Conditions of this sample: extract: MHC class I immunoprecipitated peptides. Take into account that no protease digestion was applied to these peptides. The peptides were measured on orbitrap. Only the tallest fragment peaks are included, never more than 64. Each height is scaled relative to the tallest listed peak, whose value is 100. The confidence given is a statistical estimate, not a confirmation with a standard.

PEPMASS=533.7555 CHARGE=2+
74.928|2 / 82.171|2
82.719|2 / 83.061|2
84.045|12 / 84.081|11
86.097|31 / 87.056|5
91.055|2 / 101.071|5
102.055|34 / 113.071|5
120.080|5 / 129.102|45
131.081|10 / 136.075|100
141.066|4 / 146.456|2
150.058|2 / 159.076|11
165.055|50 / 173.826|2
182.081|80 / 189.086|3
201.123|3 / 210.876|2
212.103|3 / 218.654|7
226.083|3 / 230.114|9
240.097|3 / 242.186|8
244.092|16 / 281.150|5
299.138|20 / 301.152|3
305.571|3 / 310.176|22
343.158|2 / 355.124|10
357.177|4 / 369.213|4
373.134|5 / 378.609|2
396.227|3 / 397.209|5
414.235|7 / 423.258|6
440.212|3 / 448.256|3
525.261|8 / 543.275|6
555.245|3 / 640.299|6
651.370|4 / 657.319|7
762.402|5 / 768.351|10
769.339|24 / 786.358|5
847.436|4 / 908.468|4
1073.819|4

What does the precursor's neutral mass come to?
M = (m/z − 1.00728) × 2 = 1065.496 Da.

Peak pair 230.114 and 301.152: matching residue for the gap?
The spacing of 71.038 matches alanine (A), whose residue mass is 71.037.

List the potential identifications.
QTALENEVY
Posterior probability: 99%
Alternative assignments: -

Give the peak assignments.
84.045,immonium E-H2O
86.097,immonium L/I
87.056,immonium N
101.071,a1
102.055,immonium E
136.075,immonium Y
182.081,y1
212.103,b2-H2O
226.083,int(EN-H2O)
230.114,b2
244.092,int(EN)
281.150,y2
301.152,b3
343.158,int(NEV)
355.124,int(ENE-H2O)
357.177,int(LEN)
373.134,int(ENE)
396.227,b4-H2O
397.209,b4-NH3
414.235,b4
525.261,b5-H2O
543.275,b5
640.299,b6-NH3
657.319,b6
768.351,b7-H2O
769.339,b7-NH3
786.358,b7